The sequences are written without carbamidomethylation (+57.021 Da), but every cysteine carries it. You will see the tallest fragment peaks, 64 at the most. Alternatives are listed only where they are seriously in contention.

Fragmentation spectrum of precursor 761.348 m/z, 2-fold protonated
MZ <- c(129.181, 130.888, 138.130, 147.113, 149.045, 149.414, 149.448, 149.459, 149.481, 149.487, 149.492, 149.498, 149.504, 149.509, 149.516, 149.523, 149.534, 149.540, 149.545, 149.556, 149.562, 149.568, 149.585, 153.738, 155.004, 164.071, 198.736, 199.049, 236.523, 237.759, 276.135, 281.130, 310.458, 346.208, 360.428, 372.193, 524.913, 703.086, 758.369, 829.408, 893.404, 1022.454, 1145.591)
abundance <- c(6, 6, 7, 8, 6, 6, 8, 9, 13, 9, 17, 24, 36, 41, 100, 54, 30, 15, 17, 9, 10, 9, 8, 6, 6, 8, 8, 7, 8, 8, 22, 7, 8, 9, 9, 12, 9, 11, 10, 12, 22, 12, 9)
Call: (pyro)-QIFQEADDM(ox)VAQK
Probability correct: 0.90
Close rivals: nothing close
Explained intensity: 13%
Backbone bonds with an ion: 5 of 12
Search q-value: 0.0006
Observed mass: 1520.681 Da
Order taken from the database: Q1-F3, A6-V10, A11-Q12
Annotated peaks:
- 893.404: y8
- 829.408: y8-CH4SO
- 372.193: b3
- 1022.454: y9
- 758.369: y7-CH4SO
- 346.208: y3
- 147.113: y1

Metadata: Digestion of the proteins employed trypsin. Instrument of acquisition: Orbitrap Fusion Lumos.